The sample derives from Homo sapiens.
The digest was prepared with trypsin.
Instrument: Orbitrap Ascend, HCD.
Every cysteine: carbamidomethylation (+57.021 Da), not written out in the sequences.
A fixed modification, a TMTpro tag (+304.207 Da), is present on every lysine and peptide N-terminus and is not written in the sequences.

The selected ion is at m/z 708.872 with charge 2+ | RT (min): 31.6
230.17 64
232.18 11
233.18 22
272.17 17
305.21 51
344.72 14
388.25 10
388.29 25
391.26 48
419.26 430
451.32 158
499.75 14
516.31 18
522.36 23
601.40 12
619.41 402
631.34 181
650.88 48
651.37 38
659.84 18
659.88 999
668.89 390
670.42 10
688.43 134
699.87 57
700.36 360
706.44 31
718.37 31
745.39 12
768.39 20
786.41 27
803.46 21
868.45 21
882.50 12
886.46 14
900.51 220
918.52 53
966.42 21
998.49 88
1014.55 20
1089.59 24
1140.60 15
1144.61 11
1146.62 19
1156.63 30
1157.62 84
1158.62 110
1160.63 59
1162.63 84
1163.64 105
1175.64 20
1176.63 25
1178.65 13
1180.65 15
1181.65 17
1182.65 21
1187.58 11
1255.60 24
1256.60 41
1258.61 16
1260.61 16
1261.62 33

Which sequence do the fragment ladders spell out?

The precursor ion (m/z 708.872, charge 2+) has a neutral mass of 1415.729 Da.

y series | from C-terminus | start H2O + H+ (19.018):
y1 451.32: +432.30 = K(+304.21)
y2 522.36: +71.04 = A
y3 619.41: +97.05 = P
y4 786.41: +167.00 = S(+79.97)
y6 998.49: +212.08 = a gap consistent with D + P
From the final y ion to the whole peptide (MH+): 418.25 = N with the terminal +304.21

b series, reading in from the N-terminus, initial value a proton (1.007):
b1 419.26: +418.25 = N with the terminal +304.21
b2 516.31: +97.05 = P
b3 631.34: +115.03 = D
b? 966.42: +335.08 = a gap (residues unknown)
From the last b ion to the whole peptide (MH+, less water): 432.31 = K(+304.21)

NPDS[+79.9663]PAK is the matched peptide, and its calculated mass is 1415.731 Da.

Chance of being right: 99%
What each peak is:
ion	m/z
y(1)	451.32
y(2)	522.36
y(3)	619.41
y(4)	786.41
y(6)	998.49
y(6)++	499.75
b(1)	419.26
b(2)	516.31
b(3)	631.34
b(6)	966.42
y(3)-H2O	601.40
y(4)-H3PO4	688.43
y(4)-H2O	768.39
y(4)-H3PO4++	344.72
y(5)-H3PO4	803.46
y(6)-H3PO4	900.51
b(6)-H3PO4	868.45
a(1)	391.26
precursor-H3PO4++	659.88
precursor-H2O++	699.87
precursor-NH3++	700.36
cleaved tag	305.21